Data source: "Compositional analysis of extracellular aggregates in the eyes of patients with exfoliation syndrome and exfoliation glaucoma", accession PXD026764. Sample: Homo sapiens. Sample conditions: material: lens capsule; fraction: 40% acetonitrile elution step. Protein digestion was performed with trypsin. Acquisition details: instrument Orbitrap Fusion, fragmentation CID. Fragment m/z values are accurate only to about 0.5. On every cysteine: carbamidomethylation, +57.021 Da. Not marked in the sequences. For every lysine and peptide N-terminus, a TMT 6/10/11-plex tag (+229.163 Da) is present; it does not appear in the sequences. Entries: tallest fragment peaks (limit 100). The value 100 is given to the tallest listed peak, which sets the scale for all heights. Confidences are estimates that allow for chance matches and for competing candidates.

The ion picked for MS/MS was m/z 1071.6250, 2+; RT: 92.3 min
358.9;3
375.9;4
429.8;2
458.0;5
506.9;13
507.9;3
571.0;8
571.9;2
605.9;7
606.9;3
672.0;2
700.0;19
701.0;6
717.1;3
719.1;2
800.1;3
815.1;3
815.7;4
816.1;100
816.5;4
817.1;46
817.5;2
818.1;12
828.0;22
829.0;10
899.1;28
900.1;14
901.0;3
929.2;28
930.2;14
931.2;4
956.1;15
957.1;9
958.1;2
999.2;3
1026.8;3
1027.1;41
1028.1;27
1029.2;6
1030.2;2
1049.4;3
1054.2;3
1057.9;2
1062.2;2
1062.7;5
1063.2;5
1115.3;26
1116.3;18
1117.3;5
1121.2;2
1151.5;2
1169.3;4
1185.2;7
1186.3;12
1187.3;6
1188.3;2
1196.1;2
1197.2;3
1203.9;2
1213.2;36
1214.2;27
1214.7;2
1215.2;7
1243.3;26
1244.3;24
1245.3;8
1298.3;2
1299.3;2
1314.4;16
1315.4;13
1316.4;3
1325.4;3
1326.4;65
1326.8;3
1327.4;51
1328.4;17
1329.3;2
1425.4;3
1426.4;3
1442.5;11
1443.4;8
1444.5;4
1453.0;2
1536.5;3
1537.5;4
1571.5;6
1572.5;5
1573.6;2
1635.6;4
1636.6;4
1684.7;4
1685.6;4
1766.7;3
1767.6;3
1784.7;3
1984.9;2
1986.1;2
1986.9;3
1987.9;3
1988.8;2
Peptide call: EVLEQAGAWIPLVMK (confidence 0.99)
Modifications: only the fixed ones; Monoisotopic mass: 2141.2324 Da; Precursor mass error: +1.4 ppm; Share of listed intensity explained: 74%; Bond coverage: 13 of 14; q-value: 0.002; Observed mass: 2141.235 Da
Labelled peaks:
375.9  y1
429.8  a2
458.0  b2
506.9  y2
507.9  y2+i
571.0  b3
571.9  b3+i
605.9  y3
606.9  y3+i
672.0  a4
700.0  b4
701.0  b4+i
719.1  y4
800.1  a5
816.1  y5
828.0  b5
829.0  b5+i
899.1  b6
900.1  b6+i
929.2  y6
930.2  y6+i
956.1  b7
957.1  b7+i
999.2  a8
1027.1  b8
1028.1  b8+i
1115.3  y7
1116.3  y7+i
1169.3  y8-NH3
1185.2  a9
1186.3  y8
1187.3  y8+i
1213.2  b9
1214.2  b9+i
1243.3  y9
1244.3  y9+i
1298.3  a10
1314.4  y10
1315.4  y10+i
1326.4  b10
1425.4  y11-NH3
1426.4  y11-NH3+i
1442.5  y11
1443.4  y11+i
1536.5  b12
1537.5  b12+i
1571.5  y12
1572.5  y12+i
1635.6  b13
1636.6  b13+i
1684.7  y13
1685.6  y13+i